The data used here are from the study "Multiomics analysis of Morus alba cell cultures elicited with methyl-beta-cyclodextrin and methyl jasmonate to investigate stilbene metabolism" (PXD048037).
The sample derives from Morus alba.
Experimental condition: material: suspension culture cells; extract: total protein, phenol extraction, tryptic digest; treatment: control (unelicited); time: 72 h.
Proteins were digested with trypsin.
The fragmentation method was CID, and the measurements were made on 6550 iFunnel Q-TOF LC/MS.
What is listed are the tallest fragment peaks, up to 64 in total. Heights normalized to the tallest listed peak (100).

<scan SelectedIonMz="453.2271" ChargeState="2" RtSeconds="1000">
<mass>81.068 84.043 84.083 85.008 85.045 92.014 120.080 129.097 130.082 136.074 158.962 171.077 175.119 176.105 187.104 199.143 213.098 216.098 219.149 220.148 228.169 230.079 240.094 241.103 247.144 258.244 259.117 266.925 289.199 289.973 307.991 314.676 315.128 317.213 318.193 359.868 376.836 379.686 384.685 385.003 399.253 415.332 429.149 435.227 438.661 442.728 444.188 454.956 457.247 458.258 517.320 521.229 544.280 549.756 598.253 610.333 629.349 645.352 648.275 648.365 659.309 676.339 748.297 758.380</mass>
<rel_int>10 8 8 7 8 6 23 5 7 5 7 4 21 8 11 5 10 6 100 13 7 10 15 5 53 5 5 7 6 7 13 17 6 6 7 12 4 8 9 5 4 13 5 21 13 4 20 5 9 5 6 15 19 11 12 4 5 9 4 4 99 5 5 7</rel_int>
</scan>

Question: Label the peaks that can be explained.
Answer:
175.12,y1+
457.25,y4+
544.28,y5+
659.31,y6+
758.38,y7+
379.69,y7++
247.14,b2+
219.15,a2+
120.08,Imm-F

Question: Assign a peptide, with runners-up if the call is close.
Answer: FVDSPNAR, 98%

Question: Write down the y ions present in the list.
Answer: y1, y4, y5, y6 and y7.

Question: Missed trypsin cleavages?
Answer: Count: 0.

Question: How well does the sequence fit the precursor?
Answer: theoretical_mz=453.2274; error=-0.7 ppm.

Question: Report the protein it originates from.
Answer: Bifunctional inhibitor/plant lipid transfer protein/seed storage helical domain-containing protein (L484_013260, W9S485, Morus notabilis), residues 74 to 81.